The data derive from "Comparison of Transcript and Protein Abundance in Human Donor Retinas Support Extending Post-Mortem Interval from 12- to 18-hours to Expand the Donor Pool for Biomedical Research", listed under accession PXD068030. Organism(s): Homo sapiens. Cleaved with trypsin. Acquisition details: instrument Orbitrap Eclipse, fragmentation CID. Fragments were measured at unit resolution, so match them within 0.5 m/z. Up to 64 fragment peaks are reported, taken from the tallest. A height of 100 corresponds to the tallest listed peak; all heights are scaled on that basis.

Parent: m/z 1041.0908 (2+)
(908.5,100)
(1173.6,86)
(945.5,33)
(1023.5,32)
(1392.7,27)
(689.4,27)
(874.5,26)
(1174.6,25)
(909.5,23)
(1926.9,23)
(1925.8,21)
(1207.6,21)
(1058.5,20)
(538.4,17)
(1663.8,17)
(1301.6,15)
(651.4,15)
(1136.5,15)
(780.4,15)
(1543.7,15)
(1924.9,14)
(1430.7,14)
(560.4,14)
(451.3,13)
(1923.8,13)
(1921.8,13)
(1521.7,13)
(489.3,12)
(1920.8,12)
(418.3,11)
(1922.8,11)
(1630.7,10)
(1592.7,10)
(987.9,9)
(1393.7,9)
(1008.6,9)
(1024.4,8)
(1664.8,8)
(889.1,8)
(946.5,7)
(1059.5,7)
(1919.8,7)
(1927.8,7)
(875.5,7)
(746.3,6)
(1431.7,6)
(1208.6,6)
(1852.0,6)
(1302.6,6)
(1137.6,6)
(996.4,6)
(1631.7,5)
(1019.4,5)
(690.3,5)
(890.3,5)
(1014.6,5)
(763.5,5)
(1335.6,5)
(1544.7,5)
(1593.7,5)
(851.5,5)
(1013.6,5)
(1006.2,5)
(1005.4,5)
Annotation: 418.3 (b1), 451.3 (y1), 489.3 (b2), 538.4 (y2), 560.4 (b3), 651.4 (y3), 689.4 (b4), 690.3 (b4 13C), 746.3 (b5), 763.5 (y4-NH3), 780.4 (y4), 851.5 (y5), 874.5 (b6), 875.5 (b6 13C), 908.5 (y6), 909.5 (y6 13C), 945.5 (b7), 946.5 (b7 13C), 1005.4 (y7-H2O), 1023.5 (y7), 1024.4 (y7 13C), 1058.5 (b8), 1059.5 (b8 13C), 1136.5 (y8), 1137.6 (y8 13C), 1173.6 (b9), 1174.6 (b9 13C), 1207.6 (y9), 1208.6 (y9 13C), 1301.6 (b11), 1302.6 (b11 13C), 1335.6 (y10), 1392.7 (y11), 1393.7 (y11 13C), 1430.7 (b12), 1431.7 (b12 13C), 1521.7 (y12), 1543.7 (b13), 1544.7 (b13 13C), 1592.7 (y13), 1593.7 (y13 13C), 1630.7 (b14), 1631.7 (b14 13C), 1663.8 (y14), 1664.8 (y14 13C)
Shortlist:
- (+304.21)-LAAEGQAIDGAELSK(+304.21), 99%
Monoisotopic mass: 2080.1661 Da; Share of listed intensity explained: 80%; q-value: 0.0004; Protein match: WD repeat-containing protein 37 (WDR37, Q9Y2I8); Location: 90-104; Organism: Homo sapiens; Measured neutral mass: 2080.167 Da